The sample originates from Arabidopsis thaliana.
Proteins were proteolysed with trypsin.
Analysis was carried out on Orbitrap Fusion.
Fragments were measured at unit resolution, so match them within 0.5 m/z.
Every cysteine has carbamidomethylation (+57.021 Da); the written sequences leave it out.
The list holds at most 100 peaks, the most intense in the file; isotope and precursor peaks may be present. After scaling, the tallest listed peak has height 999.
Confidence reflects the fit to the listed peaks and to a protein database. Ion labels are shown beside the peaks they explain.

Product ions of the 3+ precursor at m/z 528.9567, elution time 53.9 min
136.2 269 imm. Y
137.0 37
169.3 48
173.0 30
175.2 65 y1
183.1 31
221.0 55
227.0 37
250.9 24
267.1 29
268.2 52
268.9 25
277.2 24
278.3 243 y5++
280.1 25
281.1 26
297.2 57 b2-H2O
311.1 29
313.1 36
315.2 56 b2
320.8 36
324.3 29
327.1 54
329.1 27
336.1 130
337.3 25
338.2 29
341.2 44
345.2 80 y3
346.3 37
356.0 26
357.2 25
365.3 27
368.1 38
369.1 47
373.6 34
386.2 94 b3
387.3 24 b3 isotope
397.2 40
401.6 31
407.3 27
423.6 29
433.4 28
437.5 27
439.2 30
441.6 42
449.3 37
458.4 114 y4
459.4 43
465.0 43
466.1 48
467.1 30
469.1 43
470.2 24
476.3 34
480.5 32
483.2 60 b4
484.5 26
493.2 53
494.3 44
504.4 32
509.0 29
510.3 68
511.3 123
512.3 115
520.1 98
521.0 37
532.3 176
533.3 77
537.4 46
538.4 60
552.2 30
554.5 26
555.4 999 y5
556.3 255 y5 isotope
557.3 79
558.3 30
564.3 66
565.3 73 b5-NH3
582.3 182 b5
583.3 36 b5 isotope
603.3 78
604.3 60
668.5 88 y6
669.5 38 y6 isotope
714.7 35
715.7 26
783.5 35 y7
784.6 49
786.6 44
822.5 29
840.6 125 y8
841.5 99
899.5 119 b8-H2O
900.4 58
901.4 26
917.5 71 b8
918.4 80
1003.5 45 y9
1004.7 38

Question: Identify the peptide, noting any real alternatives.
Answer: QWAPVYGDLPLGLR
How sure: 0.99

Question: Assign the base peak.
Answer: The peak at m/z 555.4 is y5: the last 5 residues (PLGLR), charge 1+.

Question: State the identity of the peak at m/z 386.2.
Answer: m/z 386.2 is due to b3, that is, the first 3 residues (QWA), charge 1+.